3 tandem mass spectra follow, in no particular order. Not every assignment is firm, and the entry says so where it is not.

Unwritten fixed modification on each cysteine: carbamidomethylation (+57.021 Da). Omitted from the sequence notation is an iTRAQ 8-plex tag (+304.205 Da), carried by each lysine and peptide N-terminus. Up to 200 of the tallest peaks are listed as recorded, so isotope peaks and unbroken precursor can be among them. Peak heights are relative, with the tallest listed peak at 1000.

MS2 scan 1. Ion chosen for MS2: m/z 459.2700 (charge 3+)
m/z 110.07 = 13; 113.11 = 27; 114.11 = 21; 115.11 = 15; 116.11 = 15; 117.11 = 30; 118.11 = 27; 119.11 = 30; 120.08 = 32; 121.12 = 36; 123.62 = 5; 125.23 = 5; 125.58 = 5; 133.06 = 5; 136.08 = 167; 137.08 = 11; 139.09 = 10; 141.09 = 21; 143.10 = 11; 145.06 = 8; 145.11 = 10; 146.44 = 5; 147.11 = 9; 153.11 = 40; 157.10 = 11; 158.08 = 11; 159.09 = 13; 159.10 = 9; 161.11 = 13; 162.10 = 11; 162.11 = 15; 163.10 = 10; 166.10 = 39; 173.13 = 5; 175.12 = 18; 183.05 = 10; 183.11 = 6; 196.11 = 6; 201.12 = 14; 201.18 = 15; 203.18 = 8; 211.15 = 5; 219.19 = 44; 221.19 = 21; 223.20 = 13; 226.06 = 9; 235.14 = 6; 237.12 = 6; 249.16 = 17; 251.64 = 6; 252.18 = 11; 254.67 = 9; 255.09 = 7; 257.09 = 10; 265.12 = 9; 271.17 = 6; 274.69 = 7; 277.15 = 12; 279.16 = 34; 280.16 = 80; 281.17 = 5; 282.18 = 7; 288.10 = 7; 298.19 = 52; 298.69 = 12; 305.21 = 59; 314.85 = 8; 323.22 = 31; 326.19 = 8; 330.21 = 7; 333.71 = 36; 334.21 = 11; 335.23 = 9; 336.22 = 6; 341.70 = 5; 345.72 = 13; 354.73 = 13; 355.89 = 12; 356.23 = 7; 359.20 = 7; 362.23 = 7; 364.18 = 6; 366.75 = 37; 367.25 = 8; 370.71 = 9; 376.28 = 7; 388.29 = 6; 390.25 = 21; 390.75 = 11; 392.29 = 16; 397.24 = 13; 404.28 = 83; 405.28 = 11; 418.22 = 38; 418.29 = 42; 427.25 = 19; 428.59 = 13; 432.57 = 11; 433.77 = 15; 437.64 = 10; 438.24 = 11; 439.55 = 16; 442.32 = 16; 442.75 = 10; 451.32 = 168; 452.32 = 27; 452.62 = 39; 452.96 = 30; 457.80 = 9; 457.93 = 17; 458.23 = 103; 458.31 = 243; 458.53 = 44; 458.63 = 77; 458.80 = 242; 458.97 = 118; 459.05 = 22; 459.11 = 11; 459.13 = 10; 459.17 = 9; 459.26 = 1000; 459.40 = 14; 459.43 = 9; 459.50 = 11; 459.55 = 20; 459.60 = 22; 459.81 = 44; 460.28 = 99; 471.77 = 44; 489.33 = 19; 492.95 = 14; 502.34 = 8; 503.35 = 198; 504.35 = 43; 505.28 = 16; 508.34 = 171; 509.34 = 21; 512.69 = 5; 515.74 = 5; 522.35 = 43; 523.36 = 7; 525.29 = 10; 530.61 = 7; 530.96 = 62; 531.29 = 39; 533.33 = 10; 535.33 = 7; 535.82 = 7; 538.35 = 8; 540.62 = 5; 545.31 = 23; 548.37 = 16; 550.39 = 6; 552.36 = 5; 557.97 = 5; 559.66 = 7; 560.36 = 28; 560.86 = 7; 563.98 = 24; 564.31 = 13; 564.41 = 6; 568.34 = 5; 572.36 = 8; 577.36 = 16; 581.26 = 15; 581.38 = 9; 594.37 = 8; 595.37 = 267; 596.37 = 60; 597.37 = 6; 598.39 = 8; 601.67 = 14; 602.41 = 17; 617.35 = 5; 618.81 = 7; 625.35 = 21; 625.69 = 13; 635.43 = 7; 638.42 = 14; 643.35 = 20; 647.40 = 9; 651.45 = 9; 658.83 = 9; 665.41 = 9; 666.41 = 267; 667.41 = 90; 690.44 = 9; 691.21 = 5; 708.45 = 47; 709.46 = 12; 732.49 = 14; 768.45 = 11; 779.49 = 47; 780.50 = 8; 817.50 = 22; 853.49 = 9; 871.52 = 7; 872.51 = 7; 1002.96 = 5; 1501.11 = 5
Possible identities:
1) EYIASGK (likely)
Assignments:
113.11	reporter ion
114.11	reporter ion
115.11	reporter ion
116.11	reporter ion
117.11	reporter ion
118.11	reporter ion
119.11	reporter ion
121.12	reporter ion
136.08	immonium Y
137.08	immonium Y iso1
145.06	int SG
249.16	int YI-CO
254.67	y2²⁺
277.15	int YI
298.19	y3²⁺
298.69	y3²⁺ iso1
333.71	y4²⁺
334.21	y4²⁺ iso1
390.25	y5²⁺
451.32	y1
452.32	y1 iso1
471.77	y6²⁺
508.34	y2
509.34	y2 iso1
577.36	y3-H2O
595.37	y3
596.37	y3 iso1
597.37	y3 iso2
666.41	y4
667.41	y4 iso1
779.49	y5
780.50	y5 iso1

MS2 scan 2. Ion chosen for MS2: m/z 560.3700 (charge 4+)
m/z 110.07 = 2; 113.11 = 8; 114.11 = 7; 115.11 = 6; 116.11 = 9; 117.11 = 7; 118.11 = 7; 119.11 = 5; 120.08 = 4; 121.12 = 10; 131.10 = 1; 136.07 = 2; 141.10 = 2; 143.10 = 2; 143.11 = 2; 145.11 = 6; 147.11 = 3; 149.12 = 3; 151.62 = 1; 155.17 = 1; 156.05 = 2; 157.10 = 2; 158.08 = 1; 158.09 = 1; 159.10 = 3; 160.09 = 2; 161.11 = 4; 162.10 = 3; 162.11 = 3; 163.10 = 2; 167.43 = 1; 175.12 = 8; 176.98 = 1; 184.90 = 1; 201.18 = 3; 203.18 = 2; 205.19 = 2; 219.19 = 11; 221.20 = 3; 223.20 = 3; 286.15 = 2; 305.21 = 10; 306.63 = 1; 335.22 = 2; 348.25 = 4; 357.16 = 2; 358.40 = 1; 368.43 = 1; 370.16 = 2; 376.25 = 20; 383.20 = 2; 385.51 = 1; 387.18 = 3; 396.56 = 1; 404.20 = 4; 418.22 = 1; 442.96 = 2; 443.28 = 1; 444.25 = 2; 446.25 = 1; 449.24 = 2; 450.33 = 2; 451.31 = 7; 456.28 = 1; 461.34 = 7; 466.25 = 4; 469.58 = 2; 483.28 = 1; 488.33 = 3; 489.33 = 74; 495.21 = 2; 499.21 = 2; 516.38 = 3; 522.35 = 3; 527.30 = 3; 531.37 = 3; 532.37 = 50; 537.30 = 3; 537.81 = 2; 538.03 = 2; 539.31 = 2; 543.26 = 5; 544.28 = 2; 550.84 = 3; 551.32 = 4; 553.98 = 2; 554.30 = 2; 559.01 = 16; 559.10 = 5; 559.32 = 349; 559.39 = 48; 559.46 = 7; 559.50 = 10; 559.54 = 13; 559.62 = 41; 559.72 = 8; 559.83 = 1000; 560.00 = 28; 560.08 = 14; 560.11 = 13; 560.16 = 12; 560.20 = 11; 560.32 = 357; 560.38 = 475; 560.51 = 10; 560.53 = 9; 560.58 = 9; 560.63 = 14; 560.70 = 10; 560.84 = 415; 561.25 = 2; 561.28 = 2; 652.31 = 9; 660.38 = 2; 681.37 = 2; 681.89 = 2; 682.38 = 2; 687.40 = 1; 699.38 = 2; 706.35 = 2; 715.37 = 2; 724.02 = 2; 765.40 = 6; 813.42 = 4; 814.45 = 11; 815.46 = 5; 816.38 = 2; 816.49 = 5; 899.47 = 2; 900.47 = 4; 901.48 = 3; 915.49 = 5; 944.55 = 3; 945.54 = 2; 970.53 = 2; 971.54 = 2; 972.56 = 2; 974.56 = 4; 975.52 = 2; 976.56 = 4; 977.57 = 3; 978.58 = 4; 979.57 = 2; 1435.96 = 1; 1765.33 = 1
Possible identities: none found

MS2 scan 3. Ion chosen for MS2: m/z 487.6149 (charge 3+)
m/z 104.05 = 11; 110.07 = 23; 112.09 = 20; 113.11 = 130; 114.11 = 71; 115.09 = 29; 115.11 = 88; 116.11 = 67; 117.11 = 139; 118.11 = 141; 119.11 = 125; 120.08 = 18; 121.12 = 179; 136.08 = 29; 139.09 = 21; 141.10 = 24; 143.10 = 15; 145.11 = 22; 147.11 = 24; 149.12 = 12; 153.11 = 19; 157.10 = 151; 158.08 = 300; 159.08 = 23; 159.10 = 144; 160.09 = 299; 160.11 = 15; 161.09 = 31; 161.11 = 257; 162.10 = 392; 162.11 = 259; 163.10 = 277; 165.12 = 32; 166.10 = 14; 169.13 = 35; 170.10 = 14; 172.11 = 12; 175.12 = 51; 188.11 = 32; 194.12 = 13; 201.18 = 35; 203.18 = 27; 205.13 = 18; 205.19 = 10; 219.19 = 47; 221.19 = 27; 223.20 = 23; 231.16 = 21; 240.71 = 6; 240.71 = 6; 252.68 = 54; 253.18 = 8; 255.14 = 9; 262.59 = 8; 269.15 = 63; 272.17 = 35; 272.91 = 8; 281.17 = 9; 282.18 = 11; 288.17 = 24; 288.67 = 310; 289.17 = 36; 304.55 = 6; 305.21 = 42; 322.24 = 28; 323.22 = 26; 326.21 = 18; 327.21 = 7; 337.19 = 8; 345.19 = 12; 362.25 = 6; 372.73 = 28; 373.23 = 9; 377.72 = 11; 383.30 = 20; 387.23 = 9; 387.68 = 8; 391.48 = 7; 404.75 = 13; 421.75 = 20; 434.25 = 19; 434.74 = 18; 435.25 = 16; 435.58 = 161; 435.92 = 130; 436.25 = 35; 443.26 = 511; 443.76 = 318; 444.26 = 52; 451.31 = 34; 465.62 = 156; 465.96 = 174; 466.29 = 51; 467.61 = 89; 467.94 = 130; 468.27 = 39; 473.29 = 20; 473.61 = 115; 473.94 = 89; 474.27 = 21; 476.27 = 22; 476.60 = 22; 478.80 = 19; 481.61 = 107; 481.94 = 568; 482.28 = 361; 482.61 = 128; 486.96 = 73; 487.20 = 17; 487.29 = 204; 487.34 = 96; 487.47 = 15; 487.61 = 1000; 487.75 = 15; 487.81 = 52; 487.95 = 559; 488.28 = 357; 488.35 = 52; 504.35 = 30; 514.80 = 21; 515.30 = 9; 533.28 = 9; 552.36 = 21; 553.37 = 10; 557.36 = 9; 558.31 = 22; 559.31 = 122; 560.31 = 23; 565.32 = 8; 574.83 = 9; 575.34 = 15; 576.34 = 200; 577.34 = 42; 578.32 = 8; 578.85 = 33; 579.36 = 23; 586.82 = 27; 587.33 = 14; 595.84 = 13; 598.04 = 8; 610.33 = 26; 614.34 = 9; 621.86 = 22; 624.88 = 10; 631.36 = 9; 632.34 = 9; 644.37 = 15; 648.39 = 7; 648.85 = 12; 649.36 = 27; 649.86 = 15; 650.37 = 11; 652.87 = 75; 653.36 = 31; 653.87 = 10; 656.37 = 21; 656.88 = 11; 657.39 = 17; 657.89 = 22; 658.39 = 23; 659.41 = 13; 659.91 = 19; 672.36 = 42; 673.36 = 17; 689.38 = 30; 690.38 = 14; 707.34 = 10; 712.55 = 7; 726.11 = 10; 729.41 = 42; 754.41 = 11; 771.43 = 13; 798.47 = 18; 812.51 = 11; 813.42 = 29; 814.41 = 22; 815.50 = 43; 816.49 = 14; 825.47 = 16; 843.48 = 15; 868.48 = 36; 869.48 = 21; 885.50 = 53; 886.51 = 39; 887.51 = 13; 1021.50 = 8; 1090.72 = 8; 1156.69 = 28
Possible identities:
1) RDPVNFRPR (toss-up)
Assignments:
112.09	immonium R-NH3
113.11	reporter ion
114.11	reporter ion
115.11	reporter ion
116.11	reporter ion
117.11	reporter ion
118.11	reporter ion
119.11	reporter ion
121.12	reporter ion
175.12	y1
231.16	b1²⁺
255.14	y2-NH3
272.17	y2
288.17	y4²⁺
288.67	b2²⁺
289.17	b2²⁺ iso1
305.21	intact tag
337.19	b3²⁺
345.19	y5²⁺
377.72	b4-H2O²⁺
434.74	y7-NH3²⁺
443.26	y7²⁺
443.76	y7²⁺ iso1
481.61	precursor-H2O³⁺
481.94	precursor-NH3³⁺
482.28	precursor-NH3³⁺ iso1
482.61	precursor-NH3³⁺ iso2
487.61	precursor³⁺
487.95	precursor³⁺ iso1
488.28	precursor³⁺ iso2
558.31	y4-NH3
559.31	b2-NH3
575.34	y4
576.34	b2
577.34	b2 iso1
586.82	b7-NH3²⁺
587.33	b7-NH3²⁺ iso1
614.34	int PVNFR
656.37	b3-NH3
672.36	y5-NH3
673.36	y5-NH3 iso1
689.38	y5
690.38	y5 iso1
771.43	y6-NH3
868.48	b5-H2O
869.48	b5-H2O iso1
885.50	y7
886.51	y7 iso1

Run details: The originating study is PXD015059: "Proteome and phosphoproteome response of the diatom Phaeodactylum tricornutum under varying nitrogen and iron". Sample source (organism): Phaeodactylum tricornutum. Proteolysis: trypsin. Instrument | LTQ Orbitrap Velos.